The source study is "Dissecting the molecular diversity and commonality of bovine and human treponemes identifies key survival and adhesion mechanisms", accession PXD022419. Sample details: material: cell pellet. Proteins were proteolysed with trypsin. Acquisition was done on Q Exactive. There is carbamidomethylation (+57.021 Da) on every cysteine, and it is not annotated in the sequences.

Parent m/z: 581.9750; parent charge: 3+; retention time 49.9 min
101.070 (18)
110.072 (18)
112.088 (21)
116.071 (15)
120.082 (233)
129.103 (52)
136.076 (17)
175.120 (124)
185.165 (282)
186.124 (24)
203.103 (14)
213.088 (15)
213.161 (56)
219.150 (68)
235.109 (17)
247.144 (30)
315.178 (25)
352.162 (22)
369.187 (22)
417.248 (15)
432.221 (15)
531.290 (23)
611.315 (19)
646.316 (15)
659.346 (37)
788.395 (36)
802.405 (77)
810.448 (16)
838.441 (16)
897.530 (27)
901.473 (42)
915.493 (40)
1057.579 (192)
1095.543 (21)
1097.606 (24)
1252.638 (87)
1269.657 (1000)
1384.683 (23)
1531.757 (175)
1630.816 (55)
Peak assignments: imm(Q) = 101.070, imm(R-NH3) = 112.088, imm(F) = 120.082, y1 = 175.120, a2 = 185.165, internal DP = 213.088, b2 = 213.161, internal VF-CO = 219.150, internal VF = 247.144, internal PDR = 369.187, y3 = 432.221, y4 = 531.290, internal PDRLE = 611.315, y5 = 659.346, y6 = 788.395, y7 = 901.473, y8 = 1057.579, y10-NH3 = 1252.638, y10 = 1269.657, y11 = 1384.683, y12 = 1531.757, y13 = 1630.816
Leading candidate: LVFDPDRLEQVQER
Probability: 99%
Formula: C76H122N22O25; Calculated mass: 1742.8951 Da; Mass error: +4.6 ppm; Intensity explained: 85%; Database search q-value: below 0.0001; Source protein: DNA repair protein RecN (HMPREF9195_01881, A0AA87NKW4); Order not fixed by the main ion series: P5-D6, Q12-E13